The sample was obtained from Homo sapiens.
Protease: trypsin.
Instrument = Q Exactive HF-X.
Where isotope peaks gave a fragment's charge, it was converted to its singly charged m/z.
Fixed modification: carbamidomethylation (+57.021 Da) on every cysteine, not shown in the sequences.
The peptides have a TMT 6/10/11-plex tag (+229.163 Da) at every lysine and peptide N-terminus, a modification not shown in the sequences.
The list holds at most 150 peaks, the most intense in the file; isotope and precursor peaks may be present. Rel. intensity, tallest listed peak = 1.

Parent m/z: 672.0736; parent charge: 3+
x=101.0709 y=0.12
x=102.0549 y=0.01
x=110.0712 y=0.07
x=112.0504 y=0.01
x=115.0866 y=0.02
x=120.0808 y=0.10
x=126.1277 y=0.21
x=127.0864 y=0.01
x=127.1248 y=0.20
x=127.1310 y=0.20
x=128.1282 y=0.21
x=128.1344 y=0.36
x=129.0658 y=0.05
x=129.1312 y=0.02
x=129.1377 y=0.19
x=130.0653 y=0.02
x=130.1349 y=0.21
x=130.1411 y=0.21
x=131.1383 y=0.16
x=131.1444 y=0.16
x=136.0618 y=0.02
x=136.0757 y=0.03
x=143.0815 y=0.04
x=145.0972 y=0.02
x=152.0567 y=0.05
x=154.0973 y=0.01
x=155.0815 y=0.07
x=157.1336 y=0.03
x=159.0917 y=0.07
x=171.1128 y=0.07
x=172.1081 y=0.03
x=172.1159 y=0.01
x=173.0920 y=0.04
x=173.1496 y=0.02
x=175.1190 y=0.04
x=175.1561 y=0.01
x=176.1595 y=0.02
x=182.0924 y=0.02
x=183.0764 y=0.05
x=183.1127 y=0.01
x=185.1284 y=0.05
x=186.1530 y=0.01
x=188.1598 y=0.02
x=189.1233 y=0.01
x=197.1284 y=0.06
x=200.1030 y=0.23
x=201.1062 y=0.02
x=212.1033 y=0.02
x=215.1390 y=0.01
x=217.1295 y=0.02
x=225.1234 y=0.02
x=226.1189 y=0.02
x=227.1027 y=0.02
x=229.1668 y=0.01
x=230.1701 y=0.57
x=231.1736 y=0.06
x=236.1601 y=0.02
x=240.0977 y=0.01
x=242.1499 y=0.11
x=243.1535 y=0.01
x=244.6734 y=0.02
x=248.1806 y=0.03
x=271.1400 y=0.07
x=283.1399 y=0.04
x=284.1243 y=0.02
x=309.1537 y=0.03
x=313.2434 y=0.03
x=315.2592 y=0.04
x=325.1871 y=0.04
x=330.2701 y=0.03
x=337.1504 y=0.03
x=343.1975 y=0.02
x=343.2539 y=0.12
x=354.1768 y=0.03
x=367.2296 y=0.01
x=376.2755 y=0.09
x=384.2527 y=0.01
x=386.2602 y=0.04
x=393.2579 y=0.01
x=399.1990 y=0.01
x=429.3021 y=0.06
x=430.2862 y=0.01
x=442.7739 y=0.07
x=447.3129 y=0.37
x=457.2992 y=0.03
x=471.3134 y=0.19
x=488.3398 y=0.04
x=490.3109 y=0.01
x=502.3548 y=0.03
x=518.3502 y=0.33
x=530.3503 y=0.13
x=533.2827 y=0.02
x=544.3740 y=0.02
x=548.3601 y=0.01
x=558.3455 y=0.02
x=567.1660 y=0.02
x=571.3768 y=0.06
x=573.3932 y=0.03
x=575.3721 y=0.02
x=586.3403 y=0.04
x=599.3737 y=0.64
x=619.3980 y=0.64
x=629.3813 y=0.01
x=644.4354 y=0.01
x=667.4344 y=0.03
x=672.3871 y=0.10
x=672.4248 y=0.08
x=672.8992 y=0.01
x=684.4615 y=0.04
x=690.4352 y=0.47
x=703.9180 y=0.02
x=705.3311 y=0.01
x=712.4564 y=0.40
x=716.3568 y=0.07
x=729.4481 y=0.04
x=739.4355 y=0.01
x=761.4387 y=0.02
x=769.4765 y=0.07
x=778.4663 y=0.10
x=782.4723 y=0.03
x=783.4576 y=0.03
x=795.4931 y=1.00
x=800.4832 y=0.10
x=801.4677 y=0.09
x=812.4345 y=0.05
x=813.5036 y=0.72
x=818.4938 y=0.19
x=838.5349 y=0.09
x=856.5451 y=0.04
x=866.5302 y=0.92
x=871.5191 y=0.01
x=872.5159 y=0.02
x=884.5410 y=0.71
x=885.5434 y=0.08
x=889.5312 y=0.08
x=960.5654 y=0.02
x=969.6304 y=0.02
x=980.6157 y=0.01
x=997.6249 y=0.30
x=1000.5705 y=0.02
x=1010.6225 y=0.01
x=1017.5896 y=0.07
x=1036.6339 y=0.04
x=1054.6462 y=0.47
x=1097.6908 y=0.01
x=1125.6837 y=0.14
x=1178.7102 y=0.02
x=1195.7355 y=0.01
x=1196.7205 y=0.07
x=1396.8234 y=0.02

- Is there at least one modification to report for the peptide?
  No.

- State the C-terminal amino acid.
  It is alanine (A).

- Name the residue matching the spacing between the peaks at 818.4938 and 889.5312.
  The spacing of 71.0374 matches alanine (A), whose residue mass is 71.0371.

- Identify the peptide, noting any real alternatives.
  IQQLTALGAAQATAKA (prob. 99%)

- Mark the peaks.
  b5-H2O = 795.4931, b6-H2O = 866.5302, b5 = 813.5036, b6 = 884.5410, b3 = 599.3737, y4 = 619.3980, whole tag = 230.1701, b8 = 1054.6462, y5 = 690.4352, b4 = 712.4564, y2 = 447.3129, tag reporter = 128.1344, y3 = 518.3502, b7 = 997.6249, internal AQ = 200.1030, tag reporter = 128.1282, tag reporter = 130.1411, tag reporter = 126.1277, tag reporter = 130.1349, tag reporter = 127.1310, tag reporter = 127.1248, tag reporter = 129.1377, b2 = 471.3134, y6 = 818.4938, tag reporter = 131.1444, tag reporter = 131.1383, b9 = 1125.6837, internal TAK = 530.3503, immonium Q = 101.0709, b1 = 343.2539, internal QL = 242.1499, y6-H2O = 800.4832, y6-NH3 = 801.4677, y7 = 889.5312, b6 M+1 = 885.5434, internal TA-H2O = 155.0815, internal AAQ = 271.1400, internal LG = 171.1128, b10 = 1196.7205, y9 = 1017.5896, a3 = 571.3768, y2-H2O = 429.3021, internal LT-H2O = 197.1284, whole tag M+1 = 231.1736, internal GA = 129.0658, internal AL = 185.1284, a4 = 684.4615, a1 = 315.2592, b8-H2O = 1036.6339, a6 = 856.5451, internal AA = 143.0815, internal TA = 173.0920, internal QLT-H2O = 325.1871, internal AQ-CO = 172.1081, internal AL-CO = 157.1336, y8 = 960.5654, y9-NH3 = 1000.5705, internal QLT = 343.1975, internal AA-CO = 115.0866, internal AQ M+1 = 201.1062, internal TA-CO = 145.0972, a7 = 969.6304, tag reporter = 129.1312, b10-H2O = 1178.7102, y7-H2O = 871.5191, y2-NH3 = 430.2862, internal LT = 215.1390, a9 = 1097.6908, internal QL M+1 = 243.1535, internal LG M+1 = 172.1159

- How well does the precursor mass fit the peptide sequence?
  The m/z should be 672.0735 in theory, so the error is +0.1 ppm.

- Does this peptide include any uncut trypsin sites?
  Yes: after K15 (1 in all).

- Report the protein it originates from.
  Prefoldin subunit 5 (PFDN5, Q99471), residues 139 to 154.

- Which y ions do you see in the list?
  y2, y3, y4, y5, y6, y7, y8 and y9.